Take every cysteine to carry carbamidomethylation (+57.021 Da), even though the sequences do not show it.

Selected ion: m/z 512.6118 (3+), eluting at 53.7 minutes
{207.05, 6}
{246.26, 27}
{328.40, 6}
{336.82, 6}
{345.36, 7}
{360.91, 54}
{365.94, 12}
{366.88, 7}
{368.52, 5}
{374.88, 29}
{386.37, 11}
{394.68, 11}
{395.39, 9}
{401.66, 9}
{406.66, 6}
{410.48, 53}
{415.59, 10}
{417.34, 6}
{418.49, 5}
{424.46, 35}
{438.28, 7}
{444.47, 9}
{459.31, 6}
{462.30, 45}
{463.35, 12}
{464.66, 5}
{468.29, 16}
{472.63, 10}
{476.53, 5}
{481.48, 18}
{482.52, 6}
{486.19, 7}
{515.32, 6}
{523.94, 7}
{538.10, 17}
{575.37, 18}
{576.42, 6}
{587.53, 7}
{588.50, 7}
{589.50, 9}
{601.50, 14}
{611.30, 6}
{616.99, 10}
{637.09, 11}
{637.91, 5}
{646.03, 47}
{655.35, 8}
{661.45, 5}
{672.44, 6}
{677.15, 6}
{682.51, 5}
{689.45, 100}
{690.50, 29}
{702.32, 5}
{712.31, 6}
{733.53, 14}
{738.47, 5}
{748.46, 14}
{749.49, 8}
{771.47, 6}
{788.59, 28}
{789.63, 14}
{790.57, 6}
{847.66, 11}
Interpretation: ASKQWFVNITDVK
Posterior probability: 0.99
Modified residues: none
Chemical formula: C71H110N18O20
Precursor mass error: -0.5 ppm
Intensity explained: 55%
Bonds covered: 6 of 12
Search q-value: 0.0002
Source protein: Isoleucine--tRNA ligase, mitochondrial (IARS2, A0A0B8RZH4)
Protein positions: 405-417
Taxon: Sus scrofa
Precursor neutral mass: 1534.814 Da
Ions assigned:
246.26: y2+
345.36: y6++
365.94: b6-H2O++
374.88: b6++
394.68: y7++
424.46: b7++
462.30: y4+
463.35: y4+ iso1
468.29: y8++
481.48: b8++
538.10: b9++
575.37: y5+
576.42: y5+ iso1
601.50: b5+
637.09: b11-H2O++
646.03: b11++
689.45: y6+ or y11++
748.46: b6+
749.49: b6+ iso1
788.59: y7+
789.63: y7+ iso1
847.66: b7+

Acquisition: This one is from Sus scrofa domesticus. Proteolysis: trypsin. Instrument = LTQ Orbitrap Velos; fragmentation = CID. Fragment tolerance: 0.5 m/z.